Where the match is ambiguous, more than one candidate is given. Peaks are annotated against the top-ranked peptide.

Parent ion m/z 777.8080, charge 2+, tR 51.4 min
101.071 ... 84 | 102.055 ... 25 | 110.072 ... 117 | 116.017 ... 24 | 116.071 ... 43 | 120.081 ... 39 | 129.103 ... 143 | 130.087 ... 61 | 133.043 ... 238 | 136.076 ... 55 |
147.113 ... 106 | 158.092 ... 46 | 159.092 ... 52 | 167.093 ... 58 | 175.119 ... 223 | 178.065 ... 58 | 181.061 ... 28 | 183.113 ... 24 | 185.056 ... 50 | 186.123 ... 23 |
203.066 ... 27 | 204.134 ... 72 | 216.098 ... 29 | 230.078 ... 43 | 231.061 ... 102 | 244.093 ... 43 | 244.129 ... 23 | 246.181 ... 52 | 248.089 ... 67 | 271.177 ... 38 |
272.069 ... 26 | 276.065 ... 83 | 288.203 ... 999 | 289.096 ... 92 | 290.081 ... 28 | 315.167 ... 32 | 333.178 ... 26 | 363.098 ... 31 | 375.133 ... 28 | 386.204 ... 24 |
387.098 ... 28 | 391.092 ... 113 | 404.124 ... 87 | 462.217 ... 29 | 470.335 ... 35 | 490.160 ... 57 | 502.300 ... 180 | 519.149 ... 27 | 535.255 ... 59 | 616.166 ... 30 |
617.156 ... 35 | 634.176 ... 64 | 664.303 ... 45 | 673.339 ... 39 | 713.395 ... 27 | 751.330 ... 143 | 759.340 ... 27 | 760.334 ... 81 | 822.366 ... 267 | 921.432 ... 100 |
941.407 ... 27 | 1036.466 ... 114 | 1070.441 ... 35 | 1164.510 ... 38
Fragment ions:
147.113	y1
246.181	y2
535.255	y4
664.303	y5
751.330	y6
822.366	y7
921.432	y8
1036.466	y9
231.061	b2
391.092	b3
519.149	b4
634.176	b5
129.103	y1-H2O
130.087	y1-NH3
616.166	b5-H2O
617.156	b5-NH3
203.066	a2
363.098	a3
404.124	int DC(cam)Q
101.071	Q immonium
102.055	E immonium
133.043	C(cam) immonium
Suggested sequence: DDC(cam)QDVASEC(cam)EVK (confidence 0.99)
Modified residues: carbamidomethylation on C3 and carbamidomethylation on C10
Chemical formula: C59H95N17O28S2
Theoretical neutral mass: 1553.5974 Da
Cleavages seen: 10 of 12
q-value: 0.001
Source protein: Thioredoxin (TXN, P10599)
Location: 60-72
Neutral mass: 1553.601 Da
Specificity: one end was not made by the enzyme

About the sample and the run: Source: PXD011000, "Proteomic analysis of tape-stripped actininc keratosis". Source organism: Homo sapiens. The study evaluates tape stripping of the stratum corneum as a non-invasive way to profile the skin proteome in actinic keratosis. Tape strips from lesional and normal skin of five patients were analysed by label-free LC-MS/MS, each in two technical replicate injections. Sample conditions: material: skin stratum corneum (tape strip); clinical group: actinic keratosis lesion. Protein digestion was performed with trypsin. Measured on Q Exactive (HCD).